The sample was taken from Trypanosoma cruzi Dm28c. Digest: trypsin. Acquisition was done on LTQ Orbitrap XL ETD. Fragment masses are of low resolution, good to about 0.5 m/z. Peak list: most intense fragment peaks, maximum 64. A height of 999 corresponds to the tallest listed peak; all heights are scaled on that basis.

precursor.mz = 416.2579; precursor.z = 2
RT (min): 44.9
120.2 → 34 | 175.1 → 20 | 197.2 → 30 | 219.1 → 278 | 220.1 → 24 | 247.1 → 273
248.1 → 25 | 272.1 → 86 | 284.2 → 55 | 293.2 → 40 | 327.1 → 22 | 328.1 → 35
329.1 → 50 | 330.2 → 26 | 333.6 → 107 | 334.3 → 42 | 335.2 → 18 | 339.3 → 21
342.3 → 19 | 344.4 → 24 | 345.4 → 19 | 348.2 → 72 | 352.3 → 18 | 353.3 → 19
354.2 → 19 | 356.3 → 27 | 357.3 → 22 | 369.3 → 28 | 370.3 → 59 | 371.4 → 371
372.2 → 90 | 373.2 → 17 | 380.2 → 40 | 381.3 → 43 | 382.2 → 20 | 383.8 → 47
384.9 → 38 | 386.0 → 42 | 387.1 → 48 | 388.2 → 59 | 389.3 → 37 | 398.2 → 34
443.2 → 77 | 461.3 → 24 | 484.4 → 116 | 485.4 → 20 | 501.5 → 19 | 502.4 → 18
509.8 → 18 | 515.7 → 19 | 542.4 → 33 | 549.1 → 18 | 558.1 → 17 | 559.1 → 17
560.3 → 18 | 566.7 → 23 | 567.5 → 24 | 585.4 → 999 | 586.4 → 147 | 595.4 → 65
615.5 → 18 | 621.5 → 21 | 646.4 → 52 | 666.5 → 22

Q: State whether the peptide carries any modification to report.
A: No modification to report.

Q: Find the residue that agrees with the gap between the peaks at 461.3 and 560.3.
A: Peak-to-peak difference 99.0; matches valine (V), residue mass 99.1.

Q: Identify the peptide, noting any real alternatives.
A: FVTIVPR
How sure: secure, 99%

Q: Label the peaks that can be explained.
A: 175.1: y1+, 272.1: y2+, 371.4: y3+, 484.4: y4+, 585.4: y5+, 247.1: b2+, 348.2: b3+, 461.3: b4+, 560.3: b5+, 666.5: y6-H2O+, 443.2: b4-H2O+, 542.4: b5-H2O+, 219.1: a2+, 485.4: y4+ iso1, 586.4: y5+ iso1

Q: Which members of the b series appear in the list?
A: b2, b3, b4 and b5.

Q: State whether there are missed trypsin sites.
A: No missed sites.

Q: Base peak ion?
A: m/z 585.4 is due to y5+, that is, the last 5 residues (TIVPR), charge 1+.